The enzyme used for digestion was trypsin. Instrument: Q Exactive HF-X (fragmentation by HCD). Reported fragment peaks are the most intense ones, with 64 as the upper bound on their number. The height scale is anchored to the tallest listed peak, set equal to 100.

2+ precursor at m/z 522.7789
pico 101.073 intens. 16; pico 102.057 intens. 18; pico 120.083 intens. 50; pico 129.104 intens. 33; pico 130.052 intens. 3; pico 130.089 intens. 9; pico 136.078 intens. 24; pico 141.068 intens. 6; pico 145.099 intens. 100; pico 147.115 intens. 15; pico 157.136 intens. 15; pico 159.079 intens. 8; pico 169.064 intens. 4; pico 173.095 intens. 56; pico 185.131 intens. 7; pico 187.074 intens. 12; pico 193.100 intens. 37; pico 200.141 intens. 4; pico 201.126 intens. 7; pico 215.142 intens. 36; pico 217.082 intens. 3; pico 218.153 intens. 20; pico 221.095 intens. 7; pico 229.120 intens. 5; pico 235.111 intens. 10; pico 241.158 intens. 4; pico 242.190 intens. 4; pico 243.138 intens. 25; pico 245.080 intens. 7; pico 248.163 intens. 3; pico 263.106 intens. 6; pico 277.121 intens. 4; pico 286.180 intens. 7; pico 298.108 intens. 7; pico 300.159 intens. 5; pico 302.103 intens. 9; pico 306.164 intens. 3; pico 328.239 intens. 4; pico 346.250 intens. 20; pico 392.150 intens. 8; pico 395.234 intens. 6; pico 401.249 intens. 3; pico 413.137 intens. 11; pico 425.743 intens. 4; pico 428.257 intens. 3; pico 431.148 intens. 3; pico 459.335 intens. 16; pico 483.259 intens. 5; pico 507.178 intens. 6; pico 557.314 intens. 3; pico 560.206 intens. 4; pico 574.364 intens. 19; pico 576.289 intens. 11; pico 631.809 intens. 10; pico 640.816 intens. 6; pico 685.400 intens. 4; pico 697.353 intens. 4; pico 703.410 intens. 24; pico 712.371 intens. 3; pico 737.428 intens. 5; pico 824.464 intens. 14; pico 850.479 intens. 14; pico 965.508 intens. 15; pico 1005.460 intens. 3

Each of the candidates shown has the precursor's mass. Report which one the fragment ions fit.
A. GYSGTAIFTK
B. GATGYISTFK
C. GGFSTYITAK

GYSGTAIFTK, candidate A.

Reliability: confident
Fragment assignments:
m/z 120.08: imm(F)
m/z 129.10: y1-18
m/z 130.09: y1-17
m/z 136.08: imm(Y)
m/z 147.12: y1
m/z 193.10: a2
m/z 221.10: b2
m/z 248.16: y2
m/z 395.23: y3
m/z 737.43: y7
m/z 824.46: y8
Likely interfering peptide: TALEGEDFEDIKAK, 3+, precursor 522.60. Ions: b2 173.10, y2 218.15, b3 286.18, y3 346.25, y4 459.34, y5 574.36, y6 703.41, y7 850.48, y8 965.51